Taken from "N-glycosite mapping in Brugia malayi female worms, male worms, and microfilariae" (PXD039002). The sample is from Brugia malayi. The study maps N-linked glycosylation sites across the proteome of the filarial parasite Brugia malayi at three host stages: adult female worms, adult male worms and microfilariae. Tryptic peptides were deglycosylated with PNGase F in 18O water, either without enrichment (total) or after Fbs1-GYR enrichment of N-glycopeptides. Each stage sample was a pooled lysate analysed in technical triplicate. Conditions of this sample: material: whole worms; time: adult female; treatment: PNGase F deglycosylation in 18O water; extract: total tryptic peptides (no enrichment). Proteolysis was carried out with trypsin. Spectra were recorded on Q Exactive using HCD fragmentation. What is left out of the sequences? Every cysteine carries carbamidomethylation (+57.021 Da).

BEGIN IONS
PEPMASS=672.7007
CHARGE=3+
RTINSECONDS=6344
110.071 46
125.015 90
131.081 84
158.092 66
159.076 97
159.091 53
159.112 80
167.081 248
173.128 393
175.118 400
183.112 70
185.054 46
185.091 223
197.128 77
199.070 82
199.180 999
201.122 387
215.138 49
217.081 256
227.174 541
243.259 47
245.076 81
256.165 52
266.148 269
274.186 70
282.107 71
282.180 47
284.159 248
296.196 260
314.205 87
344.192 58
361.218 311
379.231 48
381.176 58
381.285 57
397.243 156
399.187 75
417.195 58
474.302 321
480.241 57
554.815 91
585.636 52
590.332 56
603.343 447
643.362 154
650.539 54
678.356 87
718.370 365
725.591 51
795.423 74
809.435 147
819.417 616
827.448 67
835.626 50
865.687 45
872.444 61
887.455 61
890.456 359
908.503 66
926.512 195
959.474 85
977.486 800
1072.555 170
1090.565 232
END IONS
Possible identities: {"LLSLTDPSVLSATDELSVR": "very high"}
Formula: C87H150N22O32
Monoisotopic mass: 2015.0787 Da
Bond coverage: 14 of 18
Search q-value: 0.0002
Species: Brugia malayi
Residues the ladder does not order: L4-D6, P7-S8
Marked peaks: 199.18 [a2], 977.49 [y9], 819.42 [y7], 227.17 [b2], 603.34 [y5], 175.12 [y1], 173.13 [int(LS-CO)], 201.12 [int(LS)], 718.37 [y6], 890.46 [y8], 474.30 [y4], 361.22 [y3], 266.15 [int(PSV-H2O)], 296.20 [b3-H2O], 217.08 [int(TD)], 167.08 [int(PS-H2O)], 284.16 [int(PSV)], 1090.57 [y10], 185.09 [int(PS)], 926.51 [b9], 1072.56 [y10-H2O], 397.24 [int(PSVL)], 643.36 [b6], 809.44 [b8-H2O], 159.08 [int(SA)], 678.36 [y13-H2O 2+], 314.21 [b3], 959.47 [y9-H2O], 131.08 [int(SA-CO)], 199.07 [int(TD-H2O)], 245.08 [int(DE)], 197.13 [int(LT-H2O)], 399.19 [int(DPSV)], 274.19 [y2], 183.11 [int(LS-H2O)], 827.45 [b8], 908.50 [b9-H2O], 158.09 [y1-NH3], 872.44 [y8-H2O], 344.19 [y3-NH3], 417.20 [int(SLTD)], 480.24 [y9-H2O 2+], 215.14 [int(LT)]